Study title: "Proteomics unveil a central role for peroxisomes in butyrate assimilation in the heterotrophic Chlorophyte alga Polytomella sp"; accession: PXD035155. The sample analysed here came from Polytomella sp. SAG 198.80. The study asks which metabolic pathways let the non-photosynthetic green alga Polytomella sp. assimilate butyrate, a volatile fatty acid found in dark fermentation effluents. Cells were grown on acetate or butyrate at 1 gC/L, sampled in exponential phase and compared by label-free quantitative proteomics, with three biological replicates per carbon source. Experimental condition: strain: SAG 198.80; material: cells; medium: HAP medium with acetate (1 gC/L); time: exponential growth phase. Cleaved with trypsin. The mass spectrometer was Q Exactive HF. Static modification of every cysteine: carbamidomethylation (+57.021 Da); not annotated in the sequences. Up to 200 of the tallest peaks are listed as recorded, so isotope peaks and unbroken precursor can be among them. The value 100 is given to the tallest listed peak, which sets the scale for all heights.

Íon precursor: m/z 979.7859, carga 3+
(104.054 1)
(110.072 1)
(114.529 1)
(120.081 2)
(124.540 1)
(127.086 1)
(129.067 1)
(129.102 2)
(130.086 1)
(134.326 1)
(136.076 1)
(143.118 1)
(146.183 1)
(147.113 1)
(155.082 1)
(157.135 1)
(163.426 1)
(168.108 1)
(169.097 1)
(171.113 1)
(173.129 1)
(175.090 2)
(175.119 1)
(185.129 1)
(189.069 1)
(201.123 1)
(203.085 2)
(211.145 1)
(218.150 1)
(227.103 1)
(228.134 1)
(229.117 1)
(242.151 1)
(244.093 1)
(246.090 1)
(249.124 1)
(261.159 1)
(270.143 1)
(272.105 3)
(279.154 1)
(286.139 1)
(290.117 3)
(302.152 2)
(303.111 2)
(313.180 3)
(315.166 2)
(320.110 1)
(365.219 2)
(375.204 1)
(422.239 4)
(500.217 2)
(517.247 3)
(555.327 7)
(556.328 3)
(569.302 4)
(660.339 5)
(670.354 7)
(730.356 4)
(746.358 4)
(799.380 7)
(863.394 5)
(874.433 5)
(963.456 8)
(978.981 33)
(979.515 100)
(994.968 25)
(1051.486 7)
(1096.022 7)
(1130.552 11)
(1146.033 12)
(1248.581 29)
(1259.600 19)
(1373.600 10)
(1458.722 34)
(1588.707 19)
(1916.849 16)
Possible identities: {"AMSLNMGMLASNEEAKEW[Dioxidation]IETFGFAK": "85%"}
Formula: C128H197N31O42S3
Precursor mass error: -1.2 ppm
Explained intensity: 32%
Bond coverage: 13 of 25
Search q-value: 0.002
Source protein: Uncharacterized protein (PPAR00522_LOCUS8147, A0A6U0UXS4)
Location: 177-202
Measured neutral mass: 2936.336 Da
Assignments:
mz,ion
104.05,imm M
120.08,imm F
129.10,y1-H2O
130.09,y1-NH3
147.11,y1
157.14,internal LA-CO
175.09,a2
185.13,internal LA
189.07,internal MG
201.12,y2-NH3
203.09,b2
218.15,y2
228.13,internal LN
244.09,internal NE
246.09,internal NM
249.12,internal TF
272.11,b3-H2O
290.12,b3
302.15,internal GML
303.11,internal NMG
315.17,internal SLN
320.11,internal MGM
365.22,y3
422.24,y4
500.22,b5-NH3
517.25,b5
569.30,y5
670.35,y6
994.97,y17++
1130.55,y9
1259.60,y10
1458.72,y12